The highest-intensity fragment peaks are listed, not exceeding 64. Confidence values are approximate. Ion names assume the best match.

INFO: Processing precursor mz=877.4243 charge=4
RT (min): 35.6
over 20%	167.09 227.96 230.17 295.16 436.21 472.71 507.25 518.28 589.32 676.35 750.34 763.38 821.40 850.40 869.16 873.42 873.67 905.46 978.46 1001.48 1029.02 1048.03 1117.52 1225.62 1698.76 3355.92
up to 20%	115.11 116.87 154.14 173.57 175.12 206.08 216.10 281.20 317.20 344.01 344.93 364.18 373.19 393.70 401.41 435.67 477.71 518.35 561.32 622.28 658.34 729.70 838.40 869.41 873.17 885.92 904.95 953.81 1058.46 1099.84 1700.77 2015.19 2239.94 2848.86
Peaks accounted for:
175.12 y1 +R
436.21 y4 +SSS
507.25 y5 +A
622.28 y6 +D
750.34 y7 +Q
472.71 y8^2+ +H(cam)
1058.46 y9 +N
1698.76 y15
317.20 b1 +(tmt)-S
518.28 b3 +SN
589.32 b4 +A
676.35 b5 +S
763.38 b6 +S
850.40 b7 +S
978.46 b8 +Q
904.95 b13^2+
658.34 b5-18
561.32 a4
873.17 precursor-17^4+
230.17 cleaved tag
873.42 precursor-17^4+ 13C
873.67 precursor-17^4+ 13C2
Possible identities:
1) (tmt)-SSNASSSQSQEEK(tmt)PTSQLNNH(cam)QDASSSR [90%]
Modified residues: a TMT 6/10/11-plex tag on the N-terminus, a TMT 6/10/11-plex tag on K13 and carbamidomethylation on H21
Precursor error: +0.3 ppm
Intensity explained: 47%
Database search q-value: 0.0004
Protein match: CIN85 and CD2AP related, isoform J (cindr, A0A0B4KI34)
Protein's organism: Drosophila melanogaster
Measured neutral mass: 3505.668 Da

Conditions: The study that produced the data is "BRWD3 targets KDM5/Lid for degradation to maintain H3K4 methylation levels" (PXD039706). organism=Drosophila melanogaster. The sample: material: embryos; time: 18-24 h after egg laying; extract: anti-HA immunoprecipitation; mixed conditions: BRWD3-HA IP and Oregon-R control IP, 3 replicates each. Protease used: trypsin. Instrument: Orbitrap Fusion, HCD.